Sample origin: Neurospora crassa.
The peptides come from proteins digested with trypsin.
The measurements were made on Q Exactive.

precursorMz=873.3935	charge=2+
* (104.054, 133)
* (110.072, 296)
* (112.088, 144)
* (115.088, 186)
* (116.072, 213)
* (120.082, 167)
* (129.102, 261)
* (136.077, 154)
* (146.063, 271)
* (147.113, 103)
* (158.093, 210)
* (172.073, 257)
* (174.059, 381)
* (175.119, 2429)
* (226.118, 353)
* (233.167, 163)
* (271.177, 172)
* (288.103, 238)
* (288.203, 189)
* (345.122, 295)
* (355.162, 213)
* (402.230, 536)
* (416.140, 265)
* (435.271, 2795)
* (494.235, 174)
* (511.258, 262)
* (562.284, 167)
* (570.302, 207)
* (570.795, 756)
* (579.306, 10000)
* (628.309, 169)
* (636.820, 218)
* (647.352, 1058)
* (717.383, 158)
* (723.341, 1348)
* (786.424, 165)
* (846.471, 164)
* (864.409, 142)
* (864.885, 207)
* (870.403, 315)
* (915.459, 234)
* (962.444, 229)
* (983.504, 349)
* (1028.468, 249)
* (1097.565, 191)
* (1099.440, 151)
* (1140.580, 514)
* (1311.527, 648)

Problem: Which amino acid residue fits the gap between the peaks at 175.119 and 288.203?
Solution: The gap is 113.084, which matches leucine or isoleucine (L/I), residue mass 113.084.

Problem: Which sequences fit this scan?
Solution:
1. (ac)-MNGEDPQERPDFIR 0.90

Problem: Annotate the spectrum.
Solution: 104.054 (immonium M), 112.088 (immonium R-17), 120.082 (immonium F), 146.063 (a1), 158.093 (y1-17), 172.073 (internal NG), 174.059 (b1), 175.119 (y1), 226.118 (internal PQ), 271.177 (y2-17), 288.103 (b2), 288.203 (y2), 345.122 (b3), 355.162 (internal PQE), 416.140 (internal NGED), 435.271 (y3), 570.302 (y9-18(2+)), 570.795 (y9-17(2+)), 579.306 (y9(2+)), 628.309 (y10-17(2+)), 636.820 (y10(2+)), 647.352 (y5), 723.341 (internal PQERPD), 786.424 (y6-17), 864.885 (p-17(2+)), 1099.440 (b9), 1140.580 (y9-17), 1311.527 (b11)